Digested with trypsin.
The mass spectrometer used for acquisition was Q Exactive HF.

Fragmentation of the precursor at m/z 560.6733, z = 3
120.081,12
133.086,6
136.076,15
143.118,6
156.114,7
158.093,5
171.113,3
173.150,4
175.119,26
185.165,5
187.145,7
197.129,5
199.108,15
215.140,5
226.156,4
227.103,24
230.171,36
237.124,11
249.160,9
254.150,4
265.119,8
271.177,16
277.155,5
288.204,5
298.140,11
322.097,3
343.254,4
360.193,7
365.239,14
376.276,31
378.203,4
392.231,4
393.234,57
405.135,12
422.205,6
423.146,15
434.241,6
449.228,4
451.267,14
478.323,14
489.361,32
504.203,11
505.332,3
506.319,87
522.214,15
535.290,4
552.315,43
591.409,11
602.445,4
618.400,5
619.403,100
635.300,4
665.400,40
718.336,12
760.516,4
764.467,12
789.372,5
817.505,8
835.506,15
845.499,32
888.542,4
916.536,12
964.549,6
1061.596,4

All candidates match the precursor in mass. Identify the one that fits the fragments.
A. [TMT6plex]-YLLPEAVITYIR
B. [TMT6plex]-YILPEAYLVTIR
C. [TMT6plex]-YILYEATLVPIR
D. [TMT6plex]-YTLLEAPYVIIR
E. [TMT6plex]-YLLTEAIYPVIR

A, namely [TMT6plex]-YLLPEAVITYIR. Matching b and y ions: 14 for A, 11 for B, 6 for C, 3 for D and 6 for E.

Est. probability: 0.99
Assignments: 136.08: immonium Y, 143.12: int. AV-CO, 158.09: y(1)-NH3, 171.11: int. AV, 175.12: y(1), 187.15: int. IT-CO, 197.13: int. IT-H2O, 199.11: int. PE-CO, 215.14: int. IT, 227.10: int. PE, 230.17: tag ion, 237.12: int. TY-CO, 249.16: int. YI-CO, 265.12: int. TY, 271.18: y(2)-NH3, 277.16: int. YI, 288.20: y(2), 298.14: int. PEA, 360.19: int. ITY-H2O, 365.24: a(1), 378.20: int. ITY, 392.23: y(10)^3, 393.23: b(1), 434.24: y(3)-NH3, 451.27: y(3), 478.32: a(2), 506.32: b(2), 535.29: y(4)-NH3, 552.32: y(4), 591.41: a(3), 619.40: b(3), 665.40: y(5), 764.47: y(6), 817.51: a(5), 835.51: y(7), 845.50: b(5), 888.54: a(6), 916.54: b(6), 964.55: y(8), 1061.60: y(9)